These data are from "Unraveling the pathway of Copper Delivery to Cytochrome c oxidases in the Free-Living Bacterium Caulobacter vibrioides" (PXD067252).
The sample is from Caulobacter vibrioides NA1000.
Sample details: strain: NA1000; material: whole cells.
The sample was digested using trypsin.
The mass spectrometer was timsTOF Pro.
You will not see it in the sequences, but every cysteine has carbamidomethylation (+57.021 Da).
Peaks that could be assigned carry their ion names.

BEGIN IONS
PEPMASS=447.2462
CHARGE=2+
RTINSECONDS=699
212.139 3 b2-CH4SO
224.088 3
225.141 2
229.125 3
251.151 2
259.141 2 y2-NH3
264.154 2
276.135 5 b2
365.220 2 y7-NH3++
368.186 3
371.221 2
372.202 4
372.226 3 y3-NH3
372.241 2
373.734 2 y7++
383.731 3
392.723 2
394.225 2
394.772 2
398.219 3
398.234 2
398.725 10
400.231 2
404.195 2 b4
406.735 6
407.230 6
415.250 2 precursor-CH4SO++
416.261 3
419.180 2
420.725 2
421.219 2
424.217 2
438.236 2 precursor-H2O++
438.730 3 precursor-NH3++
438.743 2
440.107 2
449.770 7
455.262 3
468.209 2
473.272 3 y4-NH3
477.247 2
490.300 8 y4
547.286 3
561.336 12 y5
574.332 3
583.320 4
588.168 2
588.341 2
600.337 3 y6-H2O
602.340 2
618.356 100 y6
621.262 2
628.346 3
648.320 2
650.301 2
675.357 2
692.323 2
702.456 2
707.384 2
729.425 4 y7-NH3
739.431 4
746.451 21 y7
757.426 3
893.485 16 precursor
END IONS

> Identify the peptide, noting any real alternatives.
M[+15.9949]KGATLTR - 0.99

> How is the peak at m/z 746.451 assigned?
mz=746.451; ion=y7; description=the last 7 residues (KGATLTR), charge 1+